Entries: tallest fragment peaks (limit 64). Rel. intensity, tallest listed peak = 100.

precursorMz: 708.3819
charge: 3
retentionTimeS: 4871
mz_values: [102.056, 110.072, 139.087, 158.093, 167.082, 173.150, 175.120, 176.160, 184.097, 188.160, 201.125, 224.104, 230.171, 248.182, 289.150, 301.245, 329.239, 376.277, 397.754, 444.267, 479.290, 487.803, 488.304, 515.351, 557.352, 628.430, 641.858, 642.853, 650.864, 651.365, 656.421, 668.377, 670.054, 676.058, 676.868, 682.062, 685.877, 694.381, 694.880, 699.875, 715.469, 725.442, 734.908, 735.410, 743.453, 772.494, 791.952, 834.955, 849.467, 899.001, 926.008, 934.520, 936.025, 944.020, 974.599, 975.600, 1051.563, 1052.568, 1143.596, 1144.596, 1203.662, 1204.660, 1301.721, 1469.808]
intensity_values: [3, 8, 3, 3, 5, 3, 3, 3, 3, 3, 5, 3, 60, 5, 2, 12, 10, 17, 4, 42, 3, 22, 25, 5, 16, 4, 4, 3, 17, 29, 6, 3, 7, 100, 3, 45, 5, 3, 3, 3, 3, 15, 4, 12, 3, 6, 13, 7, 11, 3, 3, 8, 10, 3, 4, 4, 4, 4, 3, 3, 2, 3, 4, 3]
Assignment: [+229.1629]-VDIVS[+79.9663]PGGDNAGSLRK[+229.1629]
Confidence: 0.99
Also possible: -
Matched intensity: 46% | Bonds covered: 8 of 15 | From protein: G protein-regulated inducer of neurite outgrowth 1 (Gprin1, Q3UNH4) | Location: 178-193 | Organism: Mus musculus | Precursor neutral mass: 2122.124 Da | Stretches of unproven order: G7-D9, N10-R15
Matched peaks: intact tag (230.171), a1 (301.245), b1 (329.239), y1 (376.277), b2 (444.267), y7-NH3^2 (479.290), y7^2 (487.803), y7^2 iso1 (488.304), y2-NH3 (515.351), b3 (557.352), a4 (628.430), y11-H2O^2 (641.858), y11^2 (650.864), b4 (656.421), y4-NH3 (715.469), b5-H3PO4 (725.442), y13-H3PO4^2 (734.908), y5-NH3 (772.494), y7 (974.599), y7 iso1 (975.600), b9-H3PO4 (1051.563), b9-H3PO4 iso1 (1052.568), y10 (1203.662), y10 iso1 (1204.660)

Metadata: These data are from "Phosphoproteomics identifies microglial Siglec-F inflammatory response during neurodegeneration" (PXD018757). The sample comes from Mus musculus. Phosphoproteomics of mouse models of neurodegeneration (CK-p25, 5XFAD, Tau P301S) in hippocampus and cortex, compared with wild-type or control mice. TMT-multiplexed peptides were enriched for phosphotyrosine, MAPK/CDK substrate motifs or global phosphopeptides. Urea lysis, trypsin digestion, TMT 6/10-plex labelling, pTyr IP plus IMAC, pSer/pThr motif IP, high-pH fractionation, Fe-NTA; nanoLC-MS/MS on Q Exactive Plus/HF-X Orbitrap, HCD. Recorded for this sample: method: TMT labelled, phosphopeptide enrichment, LC-MS/MS. Proteolysis: trypsin. The spectra were recorded with HCD fragmentation.